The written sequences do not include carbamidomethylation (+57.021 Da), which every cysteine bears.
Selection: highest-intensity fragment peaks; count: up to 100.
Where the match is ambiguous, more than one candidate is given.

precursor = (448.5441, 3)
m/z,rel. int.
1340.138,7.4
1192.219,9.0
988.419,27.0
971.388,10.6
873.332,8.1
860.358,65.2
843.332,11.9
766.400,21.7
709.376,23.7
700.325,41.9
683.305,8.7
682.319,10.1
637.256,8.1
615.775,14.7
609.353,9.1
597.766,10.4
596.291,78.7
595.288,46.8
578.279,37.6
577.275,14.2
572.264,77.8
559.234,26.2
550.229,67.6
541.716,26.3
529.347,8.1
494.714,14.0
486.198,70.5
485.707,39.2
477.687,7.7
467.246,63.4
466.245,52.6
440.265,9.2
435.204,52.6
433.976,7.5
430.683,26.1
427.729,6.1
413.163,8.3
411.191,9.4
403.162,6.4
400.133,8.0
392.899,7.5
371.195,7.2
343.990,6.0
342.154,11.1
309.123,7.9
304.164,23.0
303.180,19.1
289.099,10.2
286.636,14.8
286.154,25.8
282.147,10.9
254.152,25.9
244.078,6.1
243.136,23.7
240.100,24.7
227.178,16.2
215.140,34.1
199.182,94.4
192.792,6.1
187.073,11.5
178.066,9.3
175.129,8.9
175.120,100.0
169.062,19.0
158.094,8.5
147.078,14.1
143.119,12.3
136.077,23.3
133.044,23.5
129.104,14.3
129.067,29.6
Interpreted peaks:
* 133.044 = Imm-C(cam)
* 158.094 = y1-NH3
* 175.120 = y1
* 199.182 = a2
* 215.140 = internal LE-CO
* 227.178 = b2
* 243.136 = internal LE
* 286.154 = y2-H2O
* 286.636 = y4^2+
* 289.099 = internal QC
* 304.164 = y2
* 342.154 = y5-NH3^2+
* 371.195 = internal LEQ
* 430.683 = y6^2+
* 435.204 = y3
* 485.707 = y7-H2O^2+
* 486.198 = y7-NH3^2+
* 494.714 = y7^2+
* 550.229 = y8-H2O^2+
* 559.234 = y8^2+
* 572.264 = y4
* 615.775 = y9^2+
* 682.319 = y5-H2O
* 683.305 = y5-NH3
* 700.325 = y5
* 843.332 = y6-NH3
* 860.358 = y6
* 971.388 = y7-NH3
* 988.419 = y7
Likeliest peptide: LLEQCQHMER
Posterior probability: 99%
PTMs: only the fixed ones
Error: -1.3 ppm
Explained intensity: 56%
Taxon: Trichoplusia ni
Stretches of unproven order: none

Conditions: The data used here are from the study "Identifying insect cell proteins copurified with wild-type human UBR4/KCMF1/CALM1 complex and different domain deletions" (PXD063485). Sample origin: Trichoplusia ni. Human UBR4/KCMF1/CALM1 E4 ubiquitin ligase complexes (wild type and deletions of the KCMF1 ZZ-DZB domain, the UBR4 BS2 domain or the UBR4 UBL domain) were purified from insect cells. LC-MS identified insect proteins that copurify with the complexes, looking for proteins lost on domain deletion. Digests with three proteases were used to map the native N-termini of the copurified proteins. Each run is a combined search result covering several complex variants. Sample details: strain: High Five cells; material: purified recombinant human UBR4/KCMF1/CALM1 complex with copurified insect proteins; extract: HisTrap affinity and size-exclusion purification. Proteolytic enzyme: trypsin. The measurements used Orbitrap Exploris 480 as the mass spectrometer and HCD for fragmentation.